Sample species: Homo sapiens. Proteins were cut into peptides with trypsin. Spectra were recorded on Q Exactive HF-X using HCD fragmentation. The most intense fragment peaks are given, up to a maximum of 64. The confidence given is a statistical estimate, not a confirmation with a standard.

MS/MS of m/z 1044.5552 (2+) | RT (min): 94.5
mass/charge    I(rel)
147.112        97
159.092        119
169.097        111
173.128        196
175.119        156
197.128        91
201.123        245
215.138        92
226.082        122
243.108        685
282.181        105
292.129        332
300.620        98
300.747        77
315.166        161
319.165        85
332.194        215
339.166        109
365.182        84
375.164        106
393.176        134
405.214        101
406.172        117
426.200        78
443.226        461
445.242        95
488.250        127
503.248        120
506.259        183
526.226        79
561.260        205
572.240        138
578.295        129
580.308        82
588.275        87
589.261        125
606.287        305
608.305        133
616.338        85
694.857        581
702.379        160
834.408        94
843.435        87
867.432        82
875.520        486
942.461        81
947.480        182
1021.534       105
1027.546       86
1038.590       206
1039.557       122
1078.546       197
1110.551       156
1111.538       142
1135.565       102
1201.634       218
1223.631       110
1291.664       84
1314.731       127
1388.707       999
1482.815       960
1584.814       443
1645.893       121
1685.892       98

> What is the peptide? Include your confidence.
#1 SLNQYPALYYPELYILK: secure

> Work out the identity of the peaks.
147.112 y1+
173.128 a2+
201.123 b2+
282.181 int(PAL)
315.166 b3+
406.172 int(NQY)
426.200 b4-NH3+
443.226 b4+
445.242 int(YPAL)
503.248 int(YPEL)
578.295 a5+
588.275 b5-H2O+
589.261 b5-NH3+
606.287 b5+
608.305 int(PALYY)
875.520 y7+
1038.590 y8+
1314.731 y10+
1482.815 y12+
1645.893 y13+
Likely interfering peptide: AGYITPVPGGVGPMTVAMLMK (2+), giving b3+ 292.129, b4+ 405.214, b5+ 506.259, b7+ 702.379, y10+ 1078.546, y14+ 1388.707